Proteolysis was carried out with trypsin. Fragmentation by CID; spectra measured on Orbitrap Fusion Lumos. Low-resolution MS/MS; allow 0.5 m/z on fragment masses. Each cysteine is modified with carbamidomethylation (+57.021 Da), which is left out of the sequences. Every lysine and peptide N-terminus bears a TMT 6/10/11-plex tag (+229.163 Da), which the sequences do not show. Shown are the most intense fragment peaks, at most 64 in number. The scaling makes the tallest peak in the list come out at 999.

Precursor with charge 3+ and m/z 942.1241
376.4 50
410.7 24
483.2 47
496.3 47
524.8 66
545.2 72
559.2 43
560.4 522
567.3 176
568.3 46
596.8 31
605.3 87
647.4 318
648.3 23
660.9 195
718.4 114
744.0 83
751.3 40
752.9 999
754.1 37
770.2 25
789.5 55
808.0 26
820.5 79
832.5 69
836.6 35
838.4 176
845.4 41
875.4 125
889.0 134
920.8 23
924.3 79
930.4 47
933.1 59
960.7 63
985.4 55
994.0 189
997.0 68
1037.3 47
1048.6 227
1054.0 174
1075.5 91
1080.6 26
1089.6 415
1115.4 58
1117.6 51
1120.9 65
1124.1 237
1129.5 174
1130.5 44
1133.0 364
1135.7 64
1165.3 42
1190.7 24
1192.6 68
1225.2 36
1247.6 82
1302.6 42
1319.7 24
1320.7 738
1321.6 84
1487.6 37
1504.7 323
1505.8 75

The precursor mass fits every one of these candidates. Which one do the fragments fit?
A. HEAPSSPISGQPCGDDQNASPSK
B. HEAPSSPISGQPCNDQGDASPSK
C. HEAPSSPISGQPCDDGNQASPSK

Option A. Matched b and y ion counts: 37 for A, 31 for B and 33 for C.

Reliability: very high, 99%
Fragment ions:
y12(2+): 752.9
b11: 1320.7
y3: 560.4
b19(2+): 1089.6
b20(2+): 1133.0
y12: 1504.7
y4: 647.4
b20-H2O(2+): 1124.1
b8: 1048.6
b11(2+): 660.9
y17(2+): 994.0
b3: 567.3
b6: 838.4
b18(2+): 1054.0
y20(2+): 1129.5
y15(2+): 889.0
b15(2+): 875.4
y5: 718.4
y8: 1075.5
b11 13C: 1321.6
y12-H2O(2+): 744.0
y10: 1247.6
b6-H2O: 820.5
y12 13C: 1505.8
y6: 832.5
b10: 1192.6
b17(2+): 997.0
b8(2+): 524.8
b9: 1135.7
y7: 960.7
b16(2+): 933.1
b13(2+): 789.5
b9-H2O: 1117.6
b2: 496.3
y21(2+): 1165.3
b11-H2O: 1302.6
y14(2+): 845.4
b5: 751.3
y12-NH3: 1487.6
b22(2+): 1225.2
b10(2+): 596.8
y13-H2O(2+): 808.0
y9: 1190.7
y4 13C: 648.3